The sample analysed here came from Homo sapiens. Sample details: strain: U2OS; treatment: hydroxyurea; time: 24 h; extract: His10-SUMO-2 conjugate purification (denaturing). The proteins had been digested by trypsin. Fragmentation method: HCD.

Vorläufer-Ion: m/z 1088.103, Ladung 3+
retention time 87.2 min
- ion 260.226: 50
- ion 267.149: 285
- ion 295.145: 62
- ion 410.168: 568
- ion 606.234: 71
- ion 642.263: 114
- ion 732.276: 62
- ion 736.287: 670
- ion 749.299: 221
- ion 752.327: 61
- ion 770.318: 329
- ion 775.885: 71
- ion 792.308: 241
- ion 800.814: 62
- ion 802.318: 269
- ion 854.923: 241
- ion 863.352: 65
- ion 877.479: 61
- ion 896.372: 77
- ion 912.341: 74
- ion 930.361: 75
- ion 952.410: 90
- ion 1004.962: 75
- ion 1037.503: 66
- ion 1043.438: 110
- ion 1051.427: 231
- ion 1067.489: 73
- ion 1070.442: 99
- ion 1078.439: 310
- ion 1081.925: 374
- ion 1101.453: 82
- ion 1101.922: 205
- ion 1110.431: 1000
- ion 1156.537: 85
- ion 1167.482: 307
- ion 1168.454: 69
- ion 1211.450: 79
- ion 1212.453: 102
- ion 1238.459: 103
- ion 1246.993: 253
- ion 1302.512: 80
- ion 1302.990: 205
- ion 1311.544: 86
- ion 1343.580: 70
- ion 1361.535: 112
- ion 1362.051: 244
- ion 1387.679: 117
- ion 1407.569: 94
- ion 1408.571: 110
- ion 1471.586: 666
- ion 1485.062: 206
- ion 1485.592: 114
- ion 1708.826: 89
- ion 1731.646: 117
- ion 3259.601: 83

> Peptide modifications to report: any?
Yes. To be listed: carbamidomethylation on C7, carbamidomethylation on C18, carbamidomethylation on C22 and oxidation on M23.

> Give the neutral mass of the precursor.
Neutral mass: 3261.287 Da; formula: (m/z − 1.00728) × 3.

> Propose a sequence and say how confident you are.
FFDMTQC[Carbamidomethyl]IGPNGYMEPYC[Carbamidomethyl]STAC[Carbamidomethyl]M[Oxidation]NSHK
ID confidence: 0.99

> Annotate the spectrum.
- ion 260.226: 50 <?>
- ion 267.149: 285 <a2+>
- ion 295.145: 62 <b2+>
- ion 410.168: 568 <b3+>
- ion 606.234: 71 <y10++>
- ion 642.263: 114 <b5+>
- ion 732.276: 62 <?>
- ion 736.287: 670 <y12++>
- ion 749.299: 221 <?>
- ion 752.327: 61 <?>
- ion 770.318: 329 <b6+>
- ion 775.885: 71 <?>
- ion 792.308: 241 <y6+>
- ion 800.814: 62 <y13++>
- ion 802.318: 269 <?>
- ion 854.923: 241 <?>
- ion 863.352: 65 <y7+>
- ion 877.479: 61 <?>
- ion 896.372: 77 <?>
- ion 912.341: 74 <b7-H2O+>
- ion 930.361: 75 <b7+>
- ion 952.410: 90 <?>
- ion 1004.962: 75 <?>
- ion 1037.503: 66 <?>
- ion 1043.438: 110 <b8+>
- ion 1051.427: 231 <y9+>
- ion 1067.489: 73 <?>
- ion 1070.442: 99 <?>
- ion 1078.439: 310 <y19-CH4SO++>
- ion 1081.925: 374 <y18++>
- ion 1101.453: 82 <?>
- ion 1101.922: 205 <y19-NH3++>
- ion 1110.431: 1000 <y19++>
- ion 1156.537: 85 <?>
- ion 1167.482: 307 <?>
- ion 1168.454: 69 <?>
- ion 1211.450: 79 <y10+>
- ion 1212.453: 102 <y10+ iso1>
- ion 1238.459: 103 <y21-NH3++>
- ion 1246.993: 253 <y21++>
- ion 1302.512: 80 <y22-NH3++>
- ion 1302.990: 205 <?>
- ion 1311.544: 86 <b11+>
- ion 1343.580: 70 <?>
- ion 1361.535: 112 <y23++>
- ion 1362.051: 244 <?>
- ion 1387.679: 117 <?>
- ion 1407.569: 94 <y12-CH4SO+>
- ion 1408.571: 110 <y12-CH4SO+ iso1>
- ion 1471.586: 666 <y12+>
- ion 1485.062: 206 <?>
- ion 1485.592: 114 <?>
- ion 1708.826: 89 <?>
- ion 1731.646: 117 <y14+>
- ion 3259.601: 83 <?>

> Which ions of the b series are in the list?
b2, b3, b5, b6, b7, b8 and b11.

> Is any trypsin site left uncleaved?
Count: 0.

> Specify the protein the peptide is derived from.
Zinc finger MYM-type protein 2 (ZMYM2, Q9UBW7), residues 545 to 571.